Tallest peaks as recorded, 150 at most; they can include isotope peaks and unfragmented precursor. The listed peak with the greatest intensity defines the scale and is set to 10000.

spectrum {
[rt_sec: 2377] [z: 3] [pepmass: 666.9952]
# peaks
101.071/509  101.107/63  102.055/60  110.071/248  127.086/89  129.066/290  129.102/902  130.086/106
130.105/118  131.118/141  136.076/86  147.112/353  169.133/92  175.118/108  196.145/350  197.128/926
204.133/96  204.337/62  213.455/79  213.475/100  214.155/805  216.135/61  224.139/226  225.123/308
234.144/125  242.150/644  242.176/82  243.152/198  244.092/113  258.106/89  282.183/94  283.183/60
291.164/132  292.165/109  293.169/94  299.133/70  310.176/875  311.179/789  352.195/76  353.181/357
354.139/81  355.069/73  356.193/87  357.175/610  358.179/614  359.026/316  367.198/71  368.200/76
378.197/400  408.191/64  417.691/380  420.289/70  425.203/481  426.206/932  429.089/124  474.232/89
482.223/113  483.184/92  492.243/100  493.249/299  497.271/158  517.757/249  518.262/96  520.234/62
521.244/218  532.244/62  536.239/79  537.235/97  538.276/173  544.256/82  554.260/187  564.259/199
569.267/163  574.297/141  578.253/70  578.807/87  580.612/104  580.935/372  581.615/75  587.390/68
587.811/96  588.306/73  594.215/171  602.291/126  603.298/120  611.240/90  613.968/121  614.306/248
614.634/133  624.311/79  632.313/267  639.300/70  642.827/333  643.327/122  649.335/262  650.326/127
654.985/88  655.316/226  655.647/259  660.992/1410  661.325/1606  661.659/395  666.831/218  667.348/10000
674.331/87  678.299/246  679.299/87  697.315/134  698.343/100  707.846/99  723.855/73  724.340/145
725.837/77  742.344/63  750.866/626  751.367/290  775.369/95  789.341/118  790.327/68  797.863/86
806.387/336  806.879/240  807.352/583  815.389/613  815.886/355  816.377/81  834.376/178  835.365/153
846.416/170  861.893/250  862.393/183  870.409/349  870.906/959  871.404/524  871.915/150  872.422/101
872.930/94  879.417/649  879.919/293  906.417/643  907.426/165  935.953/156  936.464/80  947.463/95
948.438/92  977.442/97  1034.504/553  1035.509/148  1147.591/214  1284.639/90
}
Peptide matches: {"QIQESEHIKVENGESGSK": "confident"}
Modifications: none; Molecular formula: C82H135N25O33; Precursor mass error: -0.8 ppm; Bond coverage: 15 of 17; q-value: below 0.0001; Protein: Myosin light chain kinase, smooth muscle (Mylk, Q6PDN3); Protein positions: 1299-1316; Protein's organism: Mus musculus; Neutral mass: 1997.964 Da
Ions assigned:
- 147.112: y1
- 234.144: y2
- 291.164: y3
- 378.197: y4
- 564.259: y6
- 678.299: y7
- 807.352: y8
- 906.417: y9
- 1034.504: y10
- 517.757: y10++
- 1147.591: y11
- 574.297: y11++
- 1284.639: y12
- 642.827: y12++
- 750.866: y14++
- 815.389: y15++
- 879.417: y16++
- 935.953: y17++
- 624.311: y17+++
- 242.150: b2
- 129.102: y1-H2O
- 130.086: y1-NH3
- 216.135: y2-H2O
- 789.341: y8-H2O
- 790.327: y8-NH3
- 698.343: y13-H2O++
- 742.344: y14-NH3++
- 806.387: y15-H2O++
- 806.879: y15-NH3++
- 870.409: y16-H2O++
- 870.906: y16-NH3++
- 224.139: b2-H2O
- 225.123: b2-NH3
- 352.195: b3-H2O
- 353.181: b3-NH3
- 482.223: b4-NH3
- 697.315: b6-H2O
- 834.376: b7-H2O
- 835.365: b7-NH3
- 417.691: b7-H2O++
- 947.463: b8-H2O
- 948.438: b8-NH3
- 474.232: b8-H2O++
- 538.276: b9-H2O++
- 587.811: b10-H2O++
- 101.071: a1
- 214.155: a2
- 660.992: prec-H2O+++
- 244.092: int(EN)
- 258.106: int(QE)
- 354.139: int(SEH)
- 483.184: int(ESEH)
- 101.107: immonium K
- 102.055: immonium E
- 110.071: immonium H
- 130.105: y1-H2O isotope
- 243.152: b2 isotope
- 518.262: y10++ isotope
- 643.327: y12++ isotope
- 661.325: prec-H2O+++ isotope
- 661.659: prec-H2O+++ 2nd isotope
- 679.299: y7 isotope
- 751.367: y14++ isotope
- 815.886: y15++ isotope
- 871.404: y16-NH3++ isotope
- 879.919: y16++ isotope
- 907.426: y9 isotope
- 1035.509: y10 isotope

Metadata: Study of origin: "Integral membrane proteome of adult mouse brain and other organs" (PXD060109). The sample was prepared from Mus musculus. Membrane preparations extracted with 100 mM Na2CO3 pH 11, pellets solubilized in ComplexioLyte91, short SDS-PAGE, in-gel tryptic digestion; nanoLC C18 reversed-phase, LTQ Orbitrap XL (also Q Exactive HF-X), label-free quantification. Conditions of this sample: genotype: wild type; material: bladder; extract: integral membrane fraction (carbonate-extracted); time: adult. Protease: trypsin.